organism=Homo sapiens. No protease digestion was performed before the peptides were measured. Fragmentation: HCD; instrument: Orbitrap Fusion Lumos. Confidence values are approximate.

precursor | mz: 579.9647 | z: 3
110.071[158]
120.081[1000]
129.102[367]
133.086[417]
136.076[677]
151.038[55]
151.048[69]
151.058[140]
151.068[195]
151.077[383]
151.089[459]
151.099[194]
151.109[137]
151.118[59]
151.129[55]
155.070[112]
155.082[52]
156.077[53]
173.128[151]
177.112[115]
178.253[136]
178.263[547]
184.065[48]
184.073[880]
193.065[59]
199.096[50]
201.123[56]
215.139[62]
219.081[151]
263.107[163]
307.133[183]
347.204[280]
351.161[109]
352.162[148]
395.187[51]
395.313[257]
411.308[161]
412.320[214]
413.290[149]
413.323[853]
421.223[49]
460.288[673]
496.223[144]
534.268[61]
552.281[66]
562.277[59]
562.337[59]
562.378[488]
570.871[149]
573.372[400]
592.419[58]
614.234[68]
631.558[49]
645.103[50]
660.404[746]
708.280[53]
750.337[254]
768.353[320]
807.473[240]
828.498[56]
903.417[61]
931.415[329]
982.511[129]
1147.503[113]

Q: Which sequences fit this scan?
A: DVHSLSEYFSLLTRA
Probability: 99%

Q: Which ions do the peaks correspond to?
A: y3 = 347.204, y4 = 460.288, y5 = 573.372, y6 = 660.404, y7 = 807.473, b3 = 352.162, b5 = 552.281, b7 = 768.353, b8 = 931.415, b5-H2O = 534.268, b7-H2O = 750.337, b10-H2O = 1147.503, a8 = 903.417, Imm-H = 110.071, Imm-F = 120.081, Imm-Y = 136.076